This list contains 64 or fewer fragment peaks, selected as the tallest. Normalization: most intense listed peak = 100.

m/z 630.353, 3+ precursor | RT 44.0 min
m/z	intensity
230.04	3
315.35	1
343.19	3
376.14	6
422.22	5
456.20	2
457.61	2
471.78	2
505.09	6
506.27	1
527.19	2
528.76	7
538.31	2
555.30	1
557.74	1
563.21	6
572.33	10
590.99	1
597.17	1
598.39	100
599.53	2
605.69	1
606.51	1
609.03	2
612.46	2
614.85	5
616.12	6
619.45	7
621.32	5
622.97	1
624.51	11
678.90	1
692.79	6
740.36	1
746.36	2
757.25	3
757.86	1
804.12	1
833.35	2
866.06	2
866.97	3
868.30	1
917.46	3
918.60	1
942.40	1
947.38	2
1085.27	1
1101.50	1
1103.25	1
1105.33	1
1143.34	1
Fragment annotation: 376.14 is y1, 422.22 is b5++, 471.78 is b6++, 505.09 is y2, 506.27 is y2 M+1, 528.76 is b7++, 563.21 is b8-H2O++, 572.33 is b8++, 624.51 is parent-H2O+++, 692.79 is b10++, 757.25 is b11++
Best hit: (+229.16)-RAEQEVNSLQEK(+229.16) (prob. 0.98)
Modified residues: a TMT 6/10/11-plex tag on the N-terminus and a TMT 6/10/11-plex tag on K12; Monoisotopic mass: 1888.0420 Da; Intensity explained: 26%; Cleavages seen: 6 of 11; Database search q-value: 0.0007; Protein match: Ecotropic viral integration site 5 protein (Evi5, P97366); Position in protein: 603-614; Residues whose order the peaks leave open: R1-E5, L9-Q10

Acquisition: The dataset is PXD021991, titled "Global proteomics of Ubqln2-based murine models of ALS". The study covers Homo sapiens and Mus musculus. Sample conditions: material: hippocampus; tmt channels: Ubqln2 knockout and wild type littermates mixed; method: TMT10-plex SPS-MS3, Orbitrap Fusion; fraction: 9. Protease used: trypsin. Acquired with CID fragmentation. Fragments were measured at unit resolution, so match them within 0.5 m/z.